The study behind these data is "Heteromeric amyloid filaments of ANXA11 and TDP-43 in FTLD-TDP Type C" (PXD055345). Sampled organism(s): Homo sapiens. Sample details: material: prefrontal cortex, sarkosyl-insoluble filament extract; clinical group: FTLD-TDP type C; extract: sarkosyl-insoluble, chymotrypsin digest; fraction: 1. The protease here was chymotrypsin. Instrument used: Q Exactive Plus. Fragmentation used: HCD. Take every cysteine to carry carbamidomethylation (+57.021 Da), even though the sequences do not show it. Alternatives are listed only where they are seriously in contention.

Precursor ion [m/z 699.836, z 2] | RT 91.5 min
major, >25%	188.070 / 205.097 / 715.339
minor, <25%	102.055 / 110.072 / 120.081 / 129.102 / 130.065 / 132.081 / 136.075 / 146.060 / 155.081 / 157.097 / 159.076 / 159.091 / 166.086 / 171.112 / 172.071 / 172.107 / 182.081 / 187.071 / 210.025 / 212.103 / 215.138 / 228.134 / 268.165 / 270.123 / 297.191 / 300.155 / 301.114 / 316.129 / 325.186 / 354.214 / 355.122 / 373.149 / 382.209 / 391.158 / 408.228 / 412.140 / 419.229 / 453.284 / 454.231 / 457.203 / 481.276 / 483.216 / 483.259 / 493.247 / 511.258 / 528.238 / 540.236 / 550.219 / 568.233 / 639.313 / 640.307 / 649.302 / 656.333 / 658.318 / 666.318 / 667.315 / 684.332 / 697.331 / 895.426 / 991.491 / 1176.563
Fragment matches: 205.10 -> y1 +W, 391.16 -> y3 +GE, 658.32 -> y6 +PGL, 715.34 -> y7 +G, 157.10 -> b2 +GV, 457.20 -> b5 +GNE, 528.24 -> b6 +A, 684.33 -> b8 +GV, 895.43 -> b11 +GPG, 316.13 -> y2-H2O, 373.15 -> y3-H2O, 640.31 -> y6-H2O, 697.33 -> y7-H2O, 568.23 -> b7-NH3, 666.32 -> b8-H2O, 991.49 -> b12-NH3, 1176.56 -> b14-H2O, 129.10 -> a2, 656.33 -> a8, 155.08 -> int(GP), 159.08 -> int(GE-CO), 171.11 -> int(GL), 172.07 -> int(GN), 187.07 -> int(GE), 212.10 -> int(GPG), 228.13 -> int(AGV), 268.17 -> int(PGL), 300.16 -> int(LGE), 301.11 -> int(GNE), 325.19 -> int(GPGL), 454.23 -> int(PGLGE), 102.06 -> immonium E, 159.09 -> immonium W
Peptide candidates:
* GVGNEAGVGPGLGEW: 0.99
PTMs: none
Monoisotopic mass: 1397.6575 Da
Share of listed intensity explained: 54%
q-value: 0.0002
Protein match: Very-long-chain 3-oxoacyl-CoA reductase (HSD17B12, Q53GQ0)
Protein positions: 38-52
Precursor neutral mass: 1397.657 Da